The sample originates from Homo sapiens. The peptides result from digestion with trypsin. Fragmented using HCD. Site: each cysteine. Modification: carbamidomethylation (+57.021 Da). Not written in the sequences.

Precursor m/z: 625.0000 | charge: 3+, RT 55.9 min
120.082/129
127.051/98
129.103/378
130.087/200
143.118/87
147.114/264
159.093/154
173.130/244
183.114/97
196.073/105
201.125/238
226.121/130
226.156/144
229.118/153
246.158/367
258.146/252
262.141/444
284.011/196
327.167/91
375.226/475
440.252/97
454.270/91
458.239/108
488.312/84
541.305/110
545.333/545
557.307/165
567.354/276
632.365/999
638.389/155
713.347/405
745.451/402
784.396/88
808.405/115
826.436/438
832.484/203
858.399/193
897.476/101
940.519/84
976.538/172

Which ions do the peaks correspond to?
mz,ion
147.114,y1
262.141,y2
375.226,y3
488.312,y4
545.333,y5
632.365,y6
745.451,y7
832.484,y8
976.538,y10
713.347,b7
826.436,b8
897.476,b9
129.103,y1-H2O
130.087,y1-NH3
173.130,internal SL-CO
183.114,internal SL-H2O
201.125,internal SL
226.156,internal PK
229.118,internal ID
258.146,internal LSG
454.270,internal PKID
567.354,internal PKIDL
638.389,internal PKIDLA

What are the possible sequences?
GDSPKIDLAGSSLSGILDK, probability 0.90